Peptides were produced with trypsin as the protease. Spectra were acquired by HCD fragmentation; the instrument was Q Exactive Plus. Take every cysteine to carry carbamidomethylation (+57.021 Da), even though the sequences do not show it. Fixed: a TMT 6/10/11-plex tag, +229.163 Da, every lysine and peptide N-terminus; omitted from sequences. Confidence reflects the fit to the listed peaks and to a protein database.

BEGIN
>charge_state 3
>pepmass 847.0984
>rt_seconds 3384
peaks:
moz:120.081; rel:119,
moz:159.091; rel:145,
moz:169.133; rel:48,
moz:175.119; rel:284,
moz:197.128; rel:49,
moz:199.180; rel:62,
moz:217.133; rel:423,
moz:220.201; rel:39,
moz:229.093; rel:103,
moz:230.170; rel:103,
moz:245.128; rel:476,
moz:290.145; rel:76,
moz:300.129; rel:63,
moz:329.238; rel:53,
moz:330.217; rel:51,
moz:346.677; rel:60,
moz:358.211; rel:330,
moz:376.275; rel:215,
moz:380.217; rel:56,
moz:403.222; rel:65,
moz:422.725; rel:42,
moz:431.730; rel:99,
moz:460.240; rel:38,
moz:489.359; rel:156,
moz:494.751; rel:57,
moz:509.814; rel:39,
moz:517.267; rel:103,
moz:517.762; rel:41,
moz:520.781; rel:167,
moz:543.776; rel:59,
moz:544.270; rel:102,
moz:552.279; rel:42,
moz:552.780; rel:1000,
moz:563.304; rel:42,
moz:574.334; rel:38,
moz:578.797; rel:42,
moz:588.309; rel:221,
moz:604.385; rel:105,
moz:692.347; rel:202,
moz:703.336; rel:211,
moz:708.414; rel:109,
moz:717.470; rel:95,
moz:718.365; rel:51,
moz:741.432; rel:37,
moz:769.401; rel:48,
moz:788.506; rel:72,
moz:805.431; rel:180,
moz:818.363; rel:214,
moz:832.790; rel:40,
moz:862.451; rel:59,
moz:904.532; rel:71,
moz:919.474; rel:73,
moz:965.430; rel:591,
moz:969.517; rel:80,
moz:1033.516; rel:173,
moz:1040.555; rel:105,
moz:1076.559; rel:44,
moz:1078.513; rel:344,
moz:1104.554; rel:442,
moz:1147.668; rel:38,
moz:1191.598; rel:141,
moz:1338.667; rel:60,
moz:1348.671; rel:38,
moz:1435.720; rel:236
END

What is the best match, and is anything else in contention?
VSM(ox)ELGGNAPFLIFDDANLDR [very high]

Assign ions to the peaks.
imm F at 120.081, y1 at 175.119, internal PF-CO at 217.133, internal GGN at 229.093, cleaved tag at 230.170, internal PF at 245.128, y2 at 290.145, internal GGNA at 300.129, b1 at 329.238, internal PFL at 358.211, y4 at 517.267, b3 at 563.304, y5 at 588.309, b4 at 692.347, y6 at 703.336, y12^2 at 718.365, b5-CH4SO at 741.432, b5 at 805.431, y7 at 818.363, b6 at 862.451, b7 at 919.474, y8 at 965.430, b8-CH4SO at 969.517, b8 at 1033.516, b9-CH4SO at 1040.555, a9 at 1076.559, y9 at 1078.513, b9 at 1104.554, y10 at 1191.598, y11 at 1338.667, b11 at 1348.671, y12 at 1435.720

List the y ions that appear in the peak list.
y1, y2, y4, y5, y6, y7, y8, y9, y10, y11 and y12.